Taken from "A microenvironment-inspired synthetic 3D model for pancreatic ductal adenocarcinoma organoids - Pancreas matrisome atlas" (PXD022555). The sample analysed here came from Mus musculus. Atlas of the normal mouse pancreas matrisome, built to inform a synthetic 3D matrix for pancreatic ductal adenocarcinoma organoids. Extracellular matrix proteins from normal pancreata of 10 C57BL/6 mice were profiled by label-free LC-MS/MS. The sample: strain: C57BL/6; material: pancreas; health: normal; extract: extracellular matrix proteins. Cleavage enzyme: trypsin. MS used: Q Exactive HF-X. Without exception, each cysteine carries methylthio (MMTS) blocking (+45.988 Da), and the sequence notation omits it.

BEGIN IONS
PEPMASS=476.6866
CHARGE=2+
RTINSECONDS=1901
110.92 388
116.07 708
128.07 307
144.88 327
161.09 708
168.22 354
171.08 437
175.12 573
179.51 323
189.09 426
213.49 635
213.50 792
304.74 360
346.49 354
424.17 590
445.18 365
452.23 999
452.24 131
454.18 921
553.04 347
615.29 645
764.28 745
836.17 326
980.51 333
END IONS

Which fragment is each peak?
| m/z | ion |
|---|---|
| 175.12 | y1 +R |
| 452.23 | y4 +GGY |
| 615.29 | y5 +Y |
| 764.28 | y6 +C |
| 189.09 | b2 +ST |
| 424.17 | y7-H2O^2 |
| 171.08 | b2-H2O |
| 161.09 | a2 |

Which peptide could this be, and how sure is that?
STCYGGYR - 98%

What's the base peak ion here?
Identity of m/z 452.23: y4 - the last 4 residues (GGYR), charge 1+.

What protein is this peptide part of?
Fibrillin-1 (Fbn1, Q61554), residues 661 to 668.

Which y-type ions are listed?
y1, y4, y5 and y6.

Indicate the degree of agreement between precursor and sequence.
The m/z should be 476.6862 in theory, so the error is +0.8 ppm.